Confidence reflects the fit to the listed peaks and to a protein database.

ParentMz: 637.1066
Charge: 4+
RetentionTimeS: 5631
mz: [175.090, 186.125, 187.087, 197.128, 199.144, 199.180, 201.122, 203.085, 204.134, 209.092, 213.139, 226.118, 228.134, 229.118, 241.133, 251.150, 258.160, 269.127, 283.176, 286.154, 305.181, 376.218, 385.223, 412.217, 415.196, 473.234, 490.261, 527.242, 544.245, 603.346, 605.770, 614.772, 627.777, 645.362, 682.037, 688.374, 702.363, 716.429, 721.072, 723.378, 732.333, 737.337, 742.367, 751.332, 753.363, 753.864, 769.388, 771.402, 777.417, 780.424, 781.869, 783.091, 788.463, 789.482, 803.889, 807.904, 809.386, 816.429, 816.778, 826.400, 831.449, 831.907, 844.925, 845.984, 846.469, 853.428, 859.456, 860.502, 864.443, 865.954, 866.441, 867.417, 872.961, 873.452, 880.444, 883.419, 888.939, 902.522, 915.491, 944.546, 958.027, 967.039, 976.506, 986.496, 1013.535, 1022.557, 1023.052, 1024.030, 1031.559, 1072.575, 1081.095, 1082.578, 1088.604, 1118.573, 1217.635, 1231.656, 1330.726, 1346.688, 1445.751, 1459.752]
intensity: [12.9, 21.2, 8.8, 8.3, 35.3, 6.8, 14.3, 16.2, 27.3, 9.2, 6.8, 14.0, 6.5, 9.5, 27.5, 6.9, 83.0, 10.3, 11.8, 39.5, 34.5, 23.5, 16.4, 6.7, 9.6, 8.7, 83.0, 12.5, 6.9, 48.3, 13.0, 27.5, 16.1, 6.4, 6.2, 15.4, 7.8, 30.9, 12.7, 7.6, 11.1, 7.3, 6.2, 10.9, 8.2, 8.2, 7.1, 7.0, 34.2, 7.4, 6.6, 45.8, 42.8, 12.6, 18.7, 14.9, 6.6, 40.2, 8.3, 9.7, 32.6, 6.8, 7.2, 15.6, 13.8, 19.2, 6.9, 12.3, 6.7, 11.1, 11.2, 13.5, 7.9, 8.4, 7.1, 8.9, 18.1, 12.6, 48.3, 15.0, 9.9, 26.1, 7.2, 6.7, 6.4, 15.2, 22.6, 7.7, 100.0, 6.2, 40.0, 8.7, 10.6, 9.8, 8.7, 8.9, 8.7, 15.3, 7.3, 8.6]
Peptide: VVWVEEIDKRSFLLDLLNATGK (50%); alternatively VVWVEELDKRSFLLDLLNATGK (50%)
Measured neutral mass: 2544.397 Da
Peak annotations for the first candidate:
ion	m/z
y18(2+)	1031.559
internal VW-28	258.160
y5	490.261
y6	603.346
b15(2+)	915.491
y20(3+)	783.091
y14(2+)	788.463
y19(2+)	1081.095
internal VW	286.154
b2	199.144
y3	305.181
y8	831.449
y7	716.429
y2	204.134
y17(2+)	967.039
y4	376.218
y18-17(2+)	1023.052
y2-18	186.125
b3	385.223
y15(2+)	845.984
y18-18(2+)	1022.557
y9	944.546
internal VE-28	201.122
y19(3+)	721.072
y16(2+)	902.522
y17-18(2+)	958.027
internal WVE	415.196
internal VE	229.118
y5-17	473.234
internal LN	228.134
y19-17(2+)	1072.575

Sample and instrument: Biological source: Mus musculus. Conditions of this sample: strain: NRAS-mutated mouse melanoma cells; material: cultured melanoma cells; medium: HAM F-12 with 10% fetal bovine serum; extract: anti-ARAF immunoprecipitation, on-bead tryptic digest. Protease: trypsin. Instrument = Q Exactive HF-X; fragmentation = HCD.